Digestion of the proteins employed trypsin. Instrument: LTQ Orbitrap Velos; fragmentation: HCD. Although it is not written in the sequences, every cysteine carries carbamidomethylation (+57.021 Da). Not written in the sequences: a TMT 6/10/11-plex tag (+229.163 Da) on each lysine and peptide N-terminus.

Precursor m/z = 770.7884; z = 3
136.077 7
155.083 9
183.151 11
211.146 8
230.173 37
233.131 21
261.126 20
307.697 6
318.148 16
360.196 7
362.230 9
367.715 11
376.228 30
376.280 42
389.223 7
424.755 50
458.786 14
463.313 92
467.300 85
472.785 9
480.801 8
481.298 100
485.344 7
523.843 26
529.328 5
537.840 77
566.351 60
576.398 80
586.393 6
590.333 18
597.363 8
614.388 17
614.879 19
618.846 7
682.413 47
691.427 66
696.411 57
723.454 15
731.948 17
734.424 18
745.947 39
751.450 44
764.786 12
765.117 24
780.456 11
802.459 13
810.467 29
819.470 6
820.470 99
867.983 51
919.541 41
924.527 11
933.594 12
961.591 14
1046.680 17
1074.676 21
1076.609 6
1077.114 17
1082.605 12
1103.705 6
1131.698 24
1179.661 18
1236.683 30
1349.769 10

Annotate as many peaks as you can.
376.280 → y1+ +K
463.313 → y2+ +S
576.398 → y3+ +L
691.427 → y4+ +D
820.470 → y5+ +E
919.541 → y6+ +V
1082.605 → y7+ +Y
1179.661 → y8+ +P
590.333 → y8++
1236.683 → y9+ +G
618.846 → y9++
1349.769 → y10+ +L
780.456 → y12++ +PL
485.344 → b2+ +VR
614.388 → b3+ +E
307.697 → b3++
751.450 → b4+ +H
376.228 → b4++
424.755 → b5++ +P
961.591 → b6+ +L
481.298 → b6++
1074.676 → b7+ +L
537.840 → b7++
1131.698 → b8+ +G
566.351 → b8++
614.879 → b9++ +P
696.411 → b10++ +Y
745.947 → b11++ +V
810.467 → b12++ +E
867.983 → b13++ +D
924.527 → b14++ +L
802.459 → y5-H2O+
597.363 → b3-NH3+
734.424 → b4-NH3+
367.715 → b4-NH3++
472.785 → b6-NH3++
529.328 → b7-NH3++
586.393 → a3+
723.454 → a4+
933.594 → a6+
1046.680 → a7+
1103.705 → a8+
764.786 → p-H2O+++
765.117 → p-NH3+++
155.083 → internal GP
183.151 → internal PL-CO
211.146 → internal PL
233.131 → internal PY-CO
261.126 → internal PY
318.148 → internal GPY
360.196 → internal PYV
136.077 → immonium Y
230.173 → whole tag

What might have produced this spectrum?
VREHPLLGPYVEDLSK [99%]